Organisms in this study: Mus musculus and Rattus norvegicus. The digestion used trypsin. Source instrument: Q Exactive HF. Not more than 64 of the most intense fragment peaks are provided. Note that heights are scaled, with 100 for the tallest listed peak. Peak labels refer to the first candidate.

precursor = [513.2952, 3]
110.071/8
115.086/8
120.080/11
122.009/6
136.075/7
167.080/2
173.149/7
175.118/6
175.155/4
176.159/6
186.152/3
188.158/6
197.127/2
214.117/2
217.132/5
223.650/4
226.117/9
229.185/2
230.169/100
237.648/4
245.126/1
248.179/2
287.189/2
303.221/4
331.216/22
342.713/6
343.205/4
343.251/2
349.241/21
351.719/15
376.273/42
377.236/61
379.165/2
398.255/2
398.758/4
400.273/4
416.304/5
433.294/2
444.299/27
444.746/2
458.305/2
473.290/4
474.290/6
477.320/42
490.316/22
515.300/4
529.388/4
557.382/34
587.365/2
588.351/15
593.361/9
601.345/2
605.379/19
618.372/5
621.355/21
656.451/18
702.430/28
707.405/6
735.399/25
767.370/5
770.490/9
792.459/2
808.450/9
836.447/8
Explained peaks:
376.273,y1
477.320,y2
605.379,y3
702.430,y4
351.719,y4++
377.236,b1
474.290,b2
621.355,b3
735.399,b4
836.447,b5
587.365,y3-H2O
588.351,y3-NH3
342.713,y4-H2O++
343.205,y4-NH3++
349.241,a1
593.361,a3
707.405,a4
808.450,a5
217.132,internal PF-CO
226.117,internal PQ
245.126,internal PF
120.080,imm. F
230.169,whole tag
Peptide call: (tmt)-FPFNTPQTK(tmt) - 0.99
Formula: C67[13C]8H114N14[15N]2O18 | Theoretical neutral mass: 1536.8706 Da | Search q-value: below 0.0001